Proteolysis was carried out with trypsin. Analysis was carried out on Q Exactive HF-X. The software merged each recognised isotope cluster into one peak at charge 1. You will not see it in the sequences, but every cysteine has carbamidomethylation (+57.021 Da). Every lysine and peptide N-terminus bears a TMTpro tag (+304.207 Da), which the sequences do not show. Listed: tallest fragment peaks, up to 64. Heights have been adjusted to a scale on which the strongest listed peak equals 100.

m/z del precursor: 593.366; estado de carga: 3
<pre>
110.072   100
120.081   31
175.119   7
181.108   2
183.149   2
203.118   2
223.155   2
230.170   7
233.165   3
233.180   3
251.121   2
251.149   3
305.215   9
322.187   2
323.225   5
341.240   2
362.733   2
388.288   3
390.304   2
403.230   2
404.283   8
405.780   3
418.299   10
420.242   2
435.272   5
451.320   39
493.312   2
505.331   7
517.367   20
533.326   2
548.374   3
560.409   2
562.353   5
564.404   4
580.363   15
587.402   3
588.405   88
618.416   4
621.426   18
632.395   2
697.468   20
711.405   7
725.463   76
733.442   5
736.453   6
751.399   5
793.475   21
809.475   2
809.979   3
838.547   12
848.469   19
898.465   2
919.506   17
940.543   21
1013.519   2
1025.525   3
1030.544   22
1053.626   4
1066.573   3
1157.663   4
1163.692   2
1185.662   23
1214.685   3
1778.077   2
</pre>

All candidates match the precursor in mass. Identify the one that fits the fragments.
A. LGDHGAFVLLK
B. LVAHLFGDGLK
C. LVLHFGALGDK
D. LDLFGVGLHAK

LVAHLFGDGLK (B). How many b and y ions does each candidate match? 4 for A, 15 for B, 4 for C and 5 for D.

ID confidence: 0.99
Annotation:
mz,ion
110.072,immonium H
588.405,b3
725.463,b4
451.320,y1
120.081,immonium F
793.475,y5
940.543,y6
517.367,b2
697.468,a4
621.426,y3
838.547,b5
418.299,b1
305.215,intact tag
736.453,y4
564.404,y2
1053.626,y7
1157.663,b8
1214.685,b9
251.149,internal HL
390.304,a1
560.409,a3
1778.077,p
223.155,internal HL-CO
493.312,b6^2
322.187,internal AHL